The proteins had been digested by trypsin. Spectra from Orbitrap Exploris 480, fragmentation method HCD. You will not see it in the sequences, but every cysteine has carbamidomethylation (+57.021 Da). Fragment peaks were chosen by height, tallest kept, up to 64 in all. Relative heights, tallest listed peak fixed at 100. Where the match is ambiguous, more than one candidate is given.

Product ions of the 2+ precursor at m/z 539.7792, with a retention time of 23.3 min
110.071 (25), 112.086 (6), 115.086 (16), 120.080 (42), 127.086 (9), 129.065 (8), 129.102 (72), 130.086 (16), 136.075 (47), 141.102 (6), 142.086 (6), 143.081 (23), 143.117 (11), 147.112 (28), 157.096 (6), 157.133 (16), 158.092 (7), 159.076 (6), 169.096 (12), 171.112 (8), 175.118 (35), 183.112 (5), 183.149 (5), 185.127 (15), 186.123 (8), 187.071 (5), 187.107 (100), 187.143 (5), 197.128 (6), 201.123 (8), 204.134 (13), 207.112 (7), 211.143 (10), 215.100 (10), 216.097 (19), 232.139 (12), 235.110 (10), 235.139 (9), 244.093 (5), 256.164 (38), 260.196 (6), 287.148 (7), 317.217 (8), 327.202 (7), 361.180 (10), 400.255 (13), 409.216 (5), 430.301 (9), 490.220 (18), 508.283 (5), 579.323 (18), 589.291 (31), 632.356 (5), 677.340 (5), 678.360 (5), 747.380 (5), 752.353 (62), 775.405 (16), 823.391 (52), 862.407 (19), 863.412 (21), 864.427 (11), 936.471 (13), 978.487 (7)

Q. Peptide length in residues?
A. Number of residues: 10.

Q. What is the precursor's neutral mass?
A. 1077.544 Da, found by subtracting 1.00728 from the m/z and multiplying the difference by 2.

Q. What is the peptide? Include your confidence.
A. AALAYVEEGR (0.99)

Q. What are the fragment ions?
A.
175.12	y1
232.14	y2
361.18	y3
490.22	y4
589.29	y5
752.35	y6
823.39	y7
936.47	y8
143.08	b2
256.16	b3
327.20	b4
158.09	y1-NH3
115.09	a2
112.09	imm(R-NH3)
136.08	imm(Y)
Probably co-isolated: DVDDSDLGLK [z=2] - y1 147.11, b2 215.10, y2 260.20, y3 317.22, y4 430.30, y6 632.36, y7 747.38, y8 862.41